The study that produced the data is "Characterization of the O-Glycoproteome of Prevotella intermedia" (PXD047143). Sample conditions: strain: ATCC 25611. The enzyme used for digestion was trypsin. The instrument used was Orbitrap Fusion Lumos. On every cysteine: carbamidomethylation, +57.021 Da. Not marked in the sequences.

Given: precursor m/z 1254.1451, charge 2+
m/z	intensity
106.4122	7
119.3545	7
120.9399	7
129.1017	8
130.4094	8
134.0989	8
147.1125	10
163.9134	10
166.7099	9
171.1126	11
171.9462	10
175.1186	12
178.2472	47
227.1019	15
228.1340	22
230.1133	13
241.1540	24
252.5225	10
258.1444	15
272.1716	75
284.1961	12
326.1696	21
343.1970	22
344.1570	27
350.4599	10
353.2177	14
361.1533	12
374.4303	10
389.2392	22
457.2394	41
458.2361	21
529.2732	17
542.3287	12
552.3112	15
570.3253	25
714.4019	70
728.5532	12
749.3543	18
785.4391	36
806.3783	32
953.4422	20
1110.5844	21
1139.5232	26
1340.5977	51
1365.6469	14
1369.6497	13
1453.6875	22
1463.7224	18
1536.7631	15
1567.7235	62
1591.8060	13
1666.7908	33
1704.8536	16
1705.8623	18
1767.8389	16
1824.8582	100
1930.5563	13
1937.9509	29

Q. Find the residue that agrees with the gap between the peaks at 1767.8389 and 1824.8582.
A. The observed gap, 57.0193, agrees with the residue mass of glycine (G), 57.0215.

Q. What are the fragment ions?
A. int(LG) at 171.1126, y1+ at 175.1186, int(EP) at 227.1019, b2+ at 228.1340, int(TQ) at 230.1133, int(GTV) at 258.1444, y2+ at 272.1716, int(LLG) at 284.1961, int(TQL) at 343.1970, int(NTQ) at 344.1570, b4+ at 457.2394, y4+ at 458.2361, y5+ at 529.2732, a5+ at 542.3287, b5-H2O+ at 552.3112, b5+ at 570.3253, y7+ at 749.3543, y8+ at 806.3783, y9+ at 953.4422, y10+ at 1139.5232, y12+ at 1340.5977, y13+ at 1453.6875, y14+ at 1567.7235, y15+ at 1666.7908, y16+ at 1767.8389, y17+ at 1824.8582, y18+ at 1937.9509

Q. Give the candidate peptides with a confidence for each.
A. INTQLLGTVNLSNWFGGYAGEPR - fairly high

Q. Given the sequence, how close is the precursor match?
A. The m/z should be 1254.1375 in theory, so the error is +6.1 ppm.

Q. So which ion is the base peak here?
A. It is y17+ at m/z 1824.8582: the last 17 residues (GTVNLSNWFGGYAGEPR), charge 1+.